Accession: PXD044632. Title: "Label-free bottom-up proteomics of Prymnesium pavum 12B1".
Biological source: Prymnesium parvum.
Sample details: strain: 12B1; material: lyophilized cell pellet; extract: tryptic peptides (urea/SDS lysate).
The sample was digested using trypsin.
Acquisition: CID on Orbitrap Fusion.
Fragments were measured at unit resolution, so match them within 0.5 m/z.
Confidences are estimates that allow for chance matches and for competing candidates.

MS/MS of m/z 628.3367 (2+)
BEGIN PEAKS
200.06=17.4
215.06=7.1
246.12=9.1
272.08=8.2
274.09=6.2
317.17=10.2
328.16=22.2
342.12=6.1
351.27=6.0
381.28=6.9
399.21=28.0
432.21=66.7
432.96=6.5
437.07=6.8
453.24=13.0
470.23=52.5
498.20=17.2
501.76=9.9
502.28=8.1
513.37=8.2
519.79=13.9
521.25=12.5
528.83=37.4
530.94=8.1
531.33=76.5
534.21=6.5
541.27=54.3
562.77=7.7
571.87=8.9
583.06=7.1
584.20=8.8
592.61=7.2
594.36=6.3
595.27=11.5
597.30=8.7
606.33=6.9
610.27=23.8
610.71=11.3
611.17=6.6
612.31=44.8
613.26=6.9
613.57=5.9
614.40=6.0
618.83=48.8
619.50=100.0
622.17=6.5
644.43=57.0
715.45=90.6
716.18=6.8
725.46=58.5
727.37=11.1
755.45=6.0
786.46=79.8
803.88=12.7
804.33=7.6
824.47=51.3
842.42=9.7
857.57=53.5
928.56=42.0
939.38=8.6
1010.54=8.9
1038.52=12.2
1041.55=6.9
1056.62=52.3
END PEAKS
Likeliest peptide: AQQAAAAIVDAAR
Probability correct: 99%
Next best: none close
Modifications: none
Error: -7.3 ppm
Explained intensity: 77%
Cleavages seen: 10 of 12
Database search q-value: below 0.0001
Neutral mass: 1254.659 Da
Order not fixed by the main ion series: A1-Q2, A12-R13
Ion assignments: 200.06: b2 | 246.12: y2 | 317.17: y3 | 328.16: b3 | 381.28: b4-H2O | 399.21: b4 | 432.21: y4 | 453.24: b5-NH3 | 470.23: b5 | 513.37: y5-H2O or a6 | 519.79: y11-H2O++ | 528.83: y11++ | 531.33: y5 | 541.27: b6 | 594.36: b7-H2O | 595.27: b7-NH3 | 612.31: b7 | 613.26: b7 M+1 | 619.50: p-H2O++ | 644.43: y6 | 715.45: y7 | 725.46: b8 | 786.46: y8 | 824.47: b9 | 857.57: y9 | 928.56: y10 | 939.38: b10 | 1010.54: b11 | 1038.52: y11-H2O | 1056.62: y11